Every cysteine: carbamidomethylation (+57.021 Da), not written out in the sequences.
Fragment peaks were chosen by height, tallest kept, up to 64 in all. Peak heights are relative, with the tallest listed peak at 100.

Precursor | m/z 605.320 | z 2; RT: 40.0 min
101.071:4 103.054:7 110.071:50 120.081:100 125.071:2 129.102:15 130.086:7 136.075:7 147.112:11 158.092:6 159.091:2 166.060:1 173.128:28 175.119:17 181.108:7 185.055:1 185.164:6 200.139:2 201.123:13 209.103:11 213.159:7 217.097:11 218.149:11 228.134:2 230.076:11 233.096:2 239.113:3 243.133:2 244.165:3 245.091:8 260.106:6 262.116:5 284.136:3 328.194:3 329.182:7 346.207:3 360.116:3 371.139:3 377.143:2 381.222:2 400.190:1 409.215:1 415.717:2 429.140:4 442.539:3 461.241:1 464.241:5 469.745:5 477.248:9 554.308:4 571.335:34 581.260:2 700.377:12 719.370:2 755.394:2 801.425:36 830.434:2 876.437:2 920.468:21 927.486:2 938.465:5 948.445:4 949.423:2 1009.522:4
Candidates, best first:
* SLAHTEPWIR: almost certain, 99%
Elemental formula: C55H84N16O15 | Share of listed intensity explained: 46% | Bond coverage: 6 of 9 | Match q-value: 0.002 | Order taken from the database: S1-L2, P7-I9
Ion assignments: 110.071 = immonium H | 801.425 = y6 | 571.335 = y4 | 173.128 = a2 | 920.468 = y7-H2O | 175.119 = y1 | 201.123 = b2 | 700.377 = y5 | 209.103 = internal-AH | 181.108 = internal-AH-CO | 158.092 = y1-NH3 | 469.745 = y7++ | 1009.522 = y8 | 554.308 = y4-NH3 | 239.113 = internal-HT | 244.165 = a3 | 381.222 = a4 | 159.091 = immonium W | 409.215 = b4
Likely co-fragmented peptide: FNDNLEMQAK (2+, m/z 605.28): 147.112 = y1 | 218.149 = y2 | 262.116 = b2 | 346.207 = y3 | 377.143 = b3 | 477.248 = y4 | 719.370 = y6 | 948.445 = y8

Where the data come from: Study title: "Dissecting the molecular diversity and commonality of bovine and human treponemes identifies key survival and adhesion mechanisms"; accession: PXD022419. Experimental condition: material: cell pellet. Protein cleavage by trypsin. The spectra were recorded on Q Exactive.